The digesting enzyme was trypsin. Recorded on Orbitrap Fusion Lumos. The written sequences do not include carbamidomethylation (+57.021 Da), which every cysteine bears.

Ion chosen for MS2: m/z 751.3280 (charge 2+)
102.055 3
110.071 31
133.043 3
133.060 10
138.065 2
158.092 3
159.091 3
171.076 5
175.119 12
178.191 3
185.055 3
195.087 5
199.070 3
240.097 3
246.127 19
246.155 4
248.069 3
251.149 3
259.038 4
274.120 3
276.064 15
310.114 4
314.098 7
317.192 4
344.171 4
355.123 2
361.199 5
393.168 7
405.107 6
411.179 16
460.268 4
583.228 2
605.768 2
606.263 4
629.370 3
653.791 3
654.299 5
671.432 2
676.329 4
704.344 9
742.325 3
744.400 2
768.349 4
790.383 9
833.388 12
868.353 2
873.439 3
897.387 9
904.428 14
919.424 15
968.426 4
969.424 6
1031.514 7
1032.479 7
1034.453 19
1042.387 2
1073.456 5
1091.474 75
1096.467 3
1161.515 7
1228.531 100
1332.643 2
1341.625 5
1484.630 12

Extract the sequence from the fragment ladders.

A neutral mass of 1500.641 Da follows from the precursor at m/z 751.3280 with charge 2+.

y series, C-terminal end first, starting from the mass of water plus a proton (19.018):
y1 175.119: +156.101 = R
y2 361.199: +186.080 = W
y3 460.268: +99.069 = V
y? 790.383: +330.115 = a gap, left open
y? 919.424: +129.041 = E
y? 1034.453: +115.029 = D
y? 1091.474: +57.021 = G
y? 1228.531: +137.057 = H
y? 1341.625: +113.094 = L/I
Difference between MH+ and the last y ion: 160.02 = C(+57.02)

The b series goes from the N-terminus, and its starting value is a proton (1.007):
b2 274.120: +273.113 = a gap that may be C(+57.02) + L/I, or S + W (this step gives no order)
b3 411.179: +137.059 = H
b5 583.228: +172.049 = a gap that may be D + G (this step gives no order)
b? 1042.387: +459.159 = a gap, left open
What is left from the last b ion to MH+ less water: 441.25 = a gap, left open

Partial sequence: CLHGDE[gap 330.115]VWR. I and L are not distinguished.

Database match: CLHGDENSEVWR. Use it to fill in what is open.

NSE weighs 330.118, for the gap of 330.115.
Total: 1500.642 Da calculated, 1500.641 Da from the precursor.

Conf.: 0.99
Peak assignments:
immonium E	102.055
immonium H	110.071
a1	133.043
y1-NH3	158.092
immonium W	159.091
y1	175.119
internal-HG	195.087
a2	246.127
internal-LH	251.149
b2	274.120
internal-HGD	310.114
y2-NH3	344.171
y2	361.199
b3-H2O	393.168
b3	411.179
y3	460.268
b5	583.228
y10-H2O^2+	605.768
prec-H2O^2+	742.325
y6	790.383
y7	919.424
y8	1034.453
b9	1042.387
y9-H2O	1073.456
y9	1091.474
y10	1228.531
y11	1341.625